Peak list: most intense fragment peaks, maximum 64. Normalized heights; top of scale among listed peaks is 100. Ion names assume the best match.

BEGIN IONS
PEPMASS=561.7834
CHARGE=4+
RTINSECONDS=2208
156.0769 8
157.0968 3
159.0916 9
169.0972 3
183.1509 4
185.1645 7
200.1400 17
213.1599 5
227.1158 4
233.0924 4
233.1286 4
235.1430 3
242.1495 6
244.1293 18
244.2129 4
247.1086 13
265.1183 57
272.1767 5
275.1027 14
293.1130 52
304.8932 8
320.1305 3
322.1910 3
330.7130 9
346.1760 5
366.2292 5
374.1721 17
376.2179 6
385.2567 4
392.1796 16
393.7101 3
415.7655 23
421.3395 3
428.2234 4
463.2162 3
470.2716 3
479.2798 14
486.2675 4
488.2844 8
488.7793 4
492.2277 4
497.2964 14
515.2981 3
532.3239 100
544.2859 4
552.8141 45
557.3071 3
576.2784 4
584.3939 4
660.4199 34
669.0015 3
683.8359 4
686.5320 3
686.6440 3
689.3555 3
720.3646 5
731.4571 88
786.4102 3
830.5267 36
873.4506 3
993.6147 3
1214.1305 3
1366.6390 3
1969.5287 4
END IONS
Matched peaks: 159.0916 imm(W), 242.1495 b(2), 244.1293 y(2), 428.2234 b(3), 486.2675 y(4), 557.3071 y(5), 683.8359 y(11)++, 689.3555 b(11)-H2O++, 720.3646 y(6)
Candidate sequences:
#1 LQWIEAHPYKEEYANKPQ, 90%
Modified residues: none
Explained intensity: 7%
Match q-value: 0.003
Measured neutral mass: 2243.104 Da
Order not fixed by the main ion series: L1-Q2, I4-H7, P8-E12, N15-K16, P17-Q18

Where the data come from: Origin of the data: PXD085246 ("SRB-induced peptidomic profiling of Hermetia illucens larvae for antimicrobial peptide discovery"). The sample was sourced from Hermetia illucens. The study looks for antimicrobial peptides that black soldier fly larvae make when challenged with the sulfate-reducing bacterium Desulfovibrio vulgaris. Fifth-instar larvae injected with D. vulgaris were compared with untreated control larvae by peptidomics, and upregulated peptides were screened as antimicrobial candidates. Experimental condition: material: whole larvae; time: fifth-instar larvae, 24 h after challenge; treatment: untreated control; extract: 8 M urea lysate, ultrafiltration filtrate (peptides). The workflow contained no protease digestion step. Data were collected with HCD fragmentation on Q Exactive HF-X.